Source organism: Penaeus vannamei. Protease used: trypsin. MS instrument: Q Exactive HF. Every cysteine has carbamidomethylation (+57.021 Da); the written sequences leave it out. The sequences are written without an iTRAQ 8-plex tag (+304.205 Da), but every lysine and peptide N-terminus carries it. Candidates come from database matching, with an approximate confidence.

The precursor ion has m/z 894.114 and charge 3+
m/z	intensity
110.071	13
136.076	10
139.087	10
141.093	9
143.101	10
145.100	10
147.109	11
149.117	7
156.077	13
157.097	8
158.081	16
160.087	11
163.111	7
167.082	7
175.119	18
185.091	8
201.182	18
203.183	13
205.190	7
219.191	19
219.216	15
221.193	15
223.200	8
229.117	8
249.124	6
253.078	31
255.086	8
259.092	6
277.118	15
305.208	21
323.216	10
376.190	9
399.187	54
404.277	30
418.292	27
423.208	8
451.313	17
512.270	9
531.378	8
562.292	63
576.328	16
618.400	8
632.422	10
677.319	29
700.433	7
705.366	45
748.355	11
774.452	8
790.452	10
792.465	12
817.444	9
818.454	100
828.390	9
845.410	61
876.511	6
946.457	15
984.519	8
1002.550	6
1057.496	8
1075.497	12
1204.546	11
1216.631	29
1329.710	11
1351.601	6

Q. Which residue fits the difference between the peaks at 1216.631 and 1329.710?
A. For a gap of 113.079, the match is leucine or isoleucine (L/I), with residue mass 113.084.

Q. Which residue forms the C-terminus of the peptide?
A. Arginine (R).

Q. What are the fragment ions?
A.
ion	m/z
y1 +R	175.119
y3 +NS	376.190
y5 +SV	562.292
y6 +N[Deamidated]	677.319
y7 +A	748.355
y8 +P	845.410
y8(2+)	423.208
y9 +T	946.457
y10 +E	1075.497
y11 +E	1204.546
y12 +F	1351.601
b1 +V	404.277
b3 +GD	576.328
b4 +E	705.366
b5 +I	818.454
b9	1216.631
b10 +L	1329.710
y8-17	828.390
y10-18	1057.496
b7-18	984.519
int. PS-28	157.097
int. PS-18	167.082
int. PS	185.091
int. DL	229.117
int. FE-28	249.124
int. EE	259.092
int. FE	277.118
int. PSVD	399.187
int. PSVDL	512.270

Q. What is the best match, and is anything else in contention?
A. VGDEIPSVDLFEETPAN[Deamidated]SVNSR
Confidence: confident